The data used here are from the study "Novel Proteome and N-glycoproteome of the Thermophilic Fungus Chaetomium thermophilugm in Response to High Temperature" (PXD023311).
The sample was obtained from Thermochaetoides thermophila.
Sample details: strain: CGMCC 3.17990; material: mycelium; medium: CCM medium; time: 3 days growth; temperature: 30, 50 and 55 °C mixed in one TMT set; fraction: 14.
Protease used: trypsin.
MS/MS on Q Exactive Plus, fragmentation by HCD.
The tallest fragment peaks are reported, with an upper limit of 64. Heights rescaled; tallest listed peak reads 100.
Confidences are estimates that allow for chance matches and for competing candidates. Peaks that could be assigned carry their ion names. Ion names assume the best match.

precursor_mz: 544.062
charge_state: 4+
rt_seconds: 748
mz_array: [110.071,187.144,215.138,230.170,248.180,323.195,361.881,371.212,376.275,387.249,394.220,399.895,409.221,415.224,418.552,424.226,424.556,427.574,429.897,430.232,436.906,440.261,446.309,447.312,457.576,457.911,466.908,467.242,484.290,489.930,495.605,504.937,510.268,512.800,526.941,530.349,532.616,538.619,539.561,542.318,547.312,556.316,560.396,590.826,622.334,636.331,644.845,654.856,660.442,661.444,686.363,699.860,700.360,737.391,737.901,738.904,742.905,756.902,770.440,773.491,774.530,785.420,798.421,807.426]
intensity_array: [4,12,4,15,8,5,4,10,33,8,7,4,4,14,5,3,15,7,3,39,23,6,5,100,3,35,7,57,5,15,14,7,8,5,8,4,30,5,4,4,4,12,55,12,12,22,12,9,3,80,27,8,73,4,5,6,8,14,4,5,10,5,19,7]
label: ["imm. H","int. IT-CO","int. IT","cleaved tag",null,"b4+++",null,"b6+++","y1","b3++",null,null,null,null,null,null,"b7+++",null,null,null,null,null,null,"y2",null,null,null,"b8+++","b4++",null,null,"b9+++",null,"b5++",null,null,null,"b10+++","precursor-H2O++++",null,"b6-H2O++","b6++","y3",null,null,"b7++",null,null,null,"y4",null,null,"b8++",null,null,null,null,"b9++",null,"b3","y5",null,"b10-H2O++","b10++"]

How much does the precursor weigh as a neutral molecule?
The neutral mass is 2172.219 Da, from (m/z − 1.00728) × 4.

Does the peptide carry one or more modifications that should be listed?
Yes, as follows: a TMT 6/10/11-plex tag on the N-terminus, a TMT 6/10/11-plex tag on K2, carbamidomethylation on H4, carbamidomethylation on C7 and a TMT 6/10/11-plex tag on K13.

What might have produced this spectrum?
- [TMT6plex]-AK[TMT6plex]DH[Carbamidomethyl]GSC[Carbamidomethyl]QITIAK[TMT6plex], probability 0.90

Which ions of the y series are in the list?
y1, y2, y3, y4 and y5.

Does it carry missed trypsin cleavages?
The peptide has 1, after K2.

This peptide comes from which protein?
40S ribosomal protein S21-like protein (CTHT_0074200, G0SI21, Chaetomium thermophilum), residues 26 to 38.